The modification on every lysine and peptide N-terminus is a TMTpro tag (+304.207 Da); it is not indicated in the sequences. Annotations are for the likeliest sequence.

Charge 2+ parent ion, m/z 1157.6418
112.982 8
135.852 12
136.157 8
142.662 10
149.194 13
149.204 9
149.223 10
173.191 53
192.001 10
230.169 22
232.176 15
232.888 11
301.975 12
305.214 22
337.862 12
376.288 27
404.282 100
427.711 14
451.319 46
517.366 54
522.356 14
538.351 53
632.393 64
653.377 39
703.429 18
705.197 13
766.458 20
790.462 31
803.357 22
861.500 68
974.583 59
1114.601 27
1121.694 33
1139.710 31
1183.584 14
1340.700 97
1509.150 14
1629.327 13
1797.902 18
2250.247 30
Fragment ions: 451.32 [y(1) +K]; 538.35 [y(2) +S]; 653.38 [y(3) +D]; 766.46 [y(4) +I]; 1114.60 [y(7) +GQY]; 1340.70 [y(9) +PE]; 1797.90 [y(14)]; 404.28 [b(1) +V]; 517.37 [b(2) +L]; 632.39 [b(3) +N(deam)]; 703.43 [b(4) +A]; 790.46 [b(5) +S]; 861.50 [b(6) +A]; 974.58 [b(7) +I]; 376.29 [a(1)]; 305.21 [cleaved tag]
Suggested sequence: VLN(deam)ASAIPEGQYIDSK [secure, 99%]
Elemental formula: C91[13C]14H170N20[15N]4O33
Share of listed intensity explained: 65%
Protein match: Myosin-2 (Myh2, G3UW82)
Residues: 731-746

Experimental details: This sample is of Mus musculus origin. Sample conditions: strain: C57BL/6J; genotype: wild type; mixed in run: ages 6, 15, 24 and 30 months. Proteins were cut into peptides with trypsin. Acquired on Orbitrap Fusion Lumos.